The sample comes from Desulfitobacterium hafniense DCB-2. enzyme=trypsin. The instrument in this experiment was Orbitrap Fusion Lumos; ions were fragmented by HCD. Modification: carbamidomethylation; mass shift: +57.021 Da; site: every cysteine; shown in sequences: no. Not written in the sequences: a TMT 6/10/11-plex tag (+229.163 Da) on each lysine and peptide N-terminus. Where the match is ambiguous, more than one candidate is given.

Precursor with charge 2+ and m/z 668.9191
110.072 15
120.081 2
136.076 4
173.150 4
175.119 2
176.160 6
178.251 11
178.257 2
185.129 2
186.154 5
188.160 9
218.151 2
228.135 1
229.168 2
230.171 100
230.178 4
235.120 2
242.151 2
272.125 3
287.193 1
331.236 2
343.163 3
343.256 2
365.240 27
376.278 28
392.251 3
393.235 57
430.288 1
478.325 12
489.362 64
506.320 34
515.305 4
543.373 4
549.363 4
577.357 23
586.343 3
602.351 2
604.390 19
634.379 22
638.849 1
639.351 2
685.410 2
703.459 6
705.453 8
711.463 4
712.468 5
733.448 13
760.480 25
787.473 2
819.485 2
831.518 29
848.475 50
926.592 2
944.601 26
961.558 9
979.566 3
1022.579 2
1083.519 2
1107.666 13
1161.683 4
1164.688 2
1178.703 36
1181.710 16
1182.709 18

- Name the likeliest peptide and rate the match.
  YLAGVDLK [99%]

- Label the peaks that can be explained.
  136.076 (Y immonium); 185.129 (int LA); 228.135 (int AGV); 230.171 (cleaved tag); 242.151 (int LAG); 272.125 (int GVD); 343.163 (int AGVD); 365.240 (a1); 376.278 (y1); 393.235 (b1); 478.325 (a2); 489.362 (y2); 506.320 (b2); 549.363 (a3); 577.357 (b3); 604.390 (y3); 634.379 (b4); 703.459 (y4); 705.453 (a5); 733.448 (b5); 760.480 (y5); 831.518 (y6); 848.475 (b6); 926.592 (y7-18); 944.601 (y7); 961.558 (b7)